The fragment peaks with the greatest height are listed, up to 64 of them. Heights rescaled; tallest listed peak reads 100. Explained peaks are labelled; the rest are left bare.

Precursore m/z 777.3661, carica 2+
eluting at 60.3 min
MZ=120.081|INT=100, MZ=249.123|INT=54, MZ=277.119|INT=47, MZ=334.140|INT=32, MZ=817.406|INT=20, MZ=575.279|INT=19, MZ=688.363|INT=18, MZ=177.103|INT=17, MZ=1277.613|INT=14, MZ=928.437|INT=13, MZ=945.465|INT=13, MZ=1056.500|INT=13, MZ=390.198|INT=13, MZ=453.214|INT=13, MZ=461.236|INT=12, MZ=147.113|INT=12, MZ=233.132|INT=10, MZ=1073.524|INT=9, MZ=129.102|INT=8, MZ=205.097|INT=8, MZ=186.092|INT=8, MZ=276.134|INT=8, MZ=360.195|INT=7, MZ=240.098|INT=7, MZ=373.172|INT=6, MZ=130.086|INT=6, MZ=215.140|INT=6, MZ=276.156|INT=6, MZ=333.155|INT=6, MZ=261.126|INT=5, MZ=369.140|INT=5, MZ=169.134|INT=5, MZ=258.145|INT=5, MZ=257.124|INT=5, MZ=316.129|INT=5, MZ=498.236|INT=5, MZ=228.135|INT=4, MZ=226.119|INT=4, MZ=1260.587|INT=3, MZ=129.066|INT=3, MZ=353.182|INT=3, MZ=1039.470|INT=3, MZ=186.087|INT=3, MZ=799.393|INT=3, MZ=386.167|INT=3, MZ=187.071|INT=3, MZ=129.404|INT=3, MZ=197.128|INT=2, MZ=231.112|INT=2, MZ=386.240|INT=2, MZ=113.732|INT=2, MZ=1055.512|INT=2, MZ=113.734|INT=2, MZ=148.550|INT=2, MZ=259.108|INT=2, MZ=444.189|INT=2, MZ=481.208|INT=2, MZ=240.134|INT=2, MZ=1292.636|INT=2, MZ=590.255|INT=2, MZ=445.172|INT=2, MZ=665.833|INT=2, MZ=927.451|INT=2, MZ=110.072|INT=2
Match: unassigned
Neutral mass: 1552.718 Da

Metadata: The proteins had been digested by trypsin. Mass spectrometer used: Q Exactive.